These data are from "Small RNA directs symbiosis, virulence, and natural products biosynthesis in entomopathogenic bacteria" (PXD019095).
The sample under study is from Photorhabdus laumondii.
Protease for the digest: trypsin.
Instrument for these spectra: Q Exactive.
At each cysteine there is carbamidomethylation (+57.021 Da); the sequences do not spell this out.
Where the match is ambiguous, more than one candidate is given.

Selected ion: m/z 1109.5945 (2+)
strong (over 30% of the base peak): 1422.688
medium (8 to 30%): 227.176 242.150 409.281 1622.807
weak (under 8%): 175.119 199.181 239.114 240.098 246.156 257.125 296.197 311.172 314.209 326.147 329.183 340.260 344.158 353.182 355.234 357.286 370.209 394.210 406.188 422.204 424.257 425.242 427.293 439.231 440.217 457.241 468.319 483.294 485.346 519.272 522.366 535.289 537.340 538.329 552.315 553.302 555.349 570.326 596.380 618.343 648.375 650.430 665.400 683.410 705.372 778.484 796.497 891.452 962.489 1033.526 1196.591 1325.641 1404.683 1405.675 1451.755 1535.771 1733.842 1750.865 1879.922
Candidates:
* LLLQQSIPEYAAWSVLCAR: almost certain, 99%
Modifications: only the fixed ones
Chemical formula: C101H160N26O28S
Backbone bonds with an ion: 17 of 18
Order taken from the database: none
Identified fragments: y1+ (175.119); a2+ (199.181); b2+ (227.176); internal LQ (242.150); y2+ (246.156); internal QQ (257.125); internal QSI-H2O (311.172); internal QQS-H2O (326.147); internal QSI (329.183); b3+ (340.260); internal QQS (344.158); internal LLQ (355.234); internal LQQ (370.209); y3+ (406.188); internal LQQS (457.241); b4+ (468.319); internal LLQQ (483.294); y4+ (519.272); b5+ (596.380); y5+ (618.343); b6-H2O+ (665.400); b6+ (683.410); y6+ (705.372); b7-H2O+ (778.484); b7+ (796.497); y7+ (891.452); y8+ (962.489); y9+ (1033.526); y10+ (1196.591); y11+ (1325.641); y12-H2O+ (1404.683); y12-H2O+ iso1 (1405.675); y12+ (1422.688); y13+ (1535.771); y14+ (1622.807); y15-NH3+ (1733.842); y15+ (1750.865)